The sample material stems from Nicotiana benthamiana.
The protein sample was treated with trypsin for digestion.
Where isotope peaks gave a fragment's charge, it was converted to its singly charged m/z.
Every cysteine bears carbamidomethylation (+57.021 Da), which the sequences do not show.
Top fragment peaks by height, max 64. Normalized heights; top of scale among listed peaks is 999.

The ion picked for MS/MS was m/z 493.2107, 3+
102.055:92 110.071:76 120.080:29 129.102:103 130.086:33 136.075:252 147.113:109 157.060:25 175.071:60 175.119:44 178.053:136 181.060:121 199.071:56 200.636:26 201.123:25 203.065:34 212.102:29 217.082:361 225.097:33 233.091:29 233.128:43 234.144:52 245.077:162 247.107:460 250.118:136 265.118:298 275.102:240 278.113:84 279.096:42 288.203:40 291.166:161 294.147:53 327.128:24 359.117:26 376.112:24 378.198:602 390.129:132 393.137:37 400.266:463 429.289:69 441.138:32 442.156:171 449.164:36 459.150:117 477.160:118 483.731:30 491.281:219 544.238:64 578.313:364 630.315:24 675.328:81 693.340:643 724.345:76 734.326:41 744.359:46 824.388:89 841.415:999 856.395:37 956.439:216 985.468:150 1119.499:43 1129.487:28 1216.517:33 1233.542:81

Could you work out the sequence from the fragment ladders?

Precursor record: m/z 493.2107 | charge 3+ | neutral mass 1476.610 Da.

The y-ion series, read from the C-terminus, with a start of 19.018 (water plus a proton):
y1 147.113: +128.095 = K
y3 400.266: +253.153 = a gap that fits P + R (order open)
y5 630.315: +230.049 = possibly D + D
y6 744.359: +114.044 = N
y7 841.415: +97.056 = P
y8 956.439: +115.024 = D
y9 1119.499: +163.060 = Y
y10 1233.542: +114.043 = N
Beyond the last y ion, up to the whole peptide (MH+): 244.08 = a gap that fits D + E, or M(+15.99) + P (order open)

b series | from N-terminus | start H+ (1.007):
b2 245.077: +244.070 = a gap that fits D + E, or M(+15.99) + P (order open)
b3 359.117: +114.040 = N

So far the sequence reads <gap 244.070>NYDPN<gap 230.049><gap 253.153>K, with masses in place of the unread parts.

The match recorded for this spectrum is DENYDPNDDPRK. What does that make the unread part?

244.070 = DE (calculated 244.070)
230.049 = DD (calculated 230.054)
253.153 = PR (calculated 253.154)
Whole peptide: calculated 1476.612 Da, measured 1476.610.

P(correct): 99%
Peak labels: 147.11 (y1+) | 400.27 (y3+) | 200.64 (y3++) | 630.32 (y5+) | 744.36 (y6+) | 841.42 (y7+) | 956.44 (y8+) | 1119.50 (y9+) | 1233.54 (y10+) | 245.08 (b2+) | 359.12 (b3+) | 129.10 (y1-H2O+) | 130.09 (y1-NH3+) | 824.39 (y7-NH3+) | 1216.52 (y10-NH3+) | 217.08 (a2+) | 327.13 (internal DPN) | 393.14 (internal NYD) | 442.16 (internal DPND) | 102.06 (imm. E) | 136.08 (imm. Y)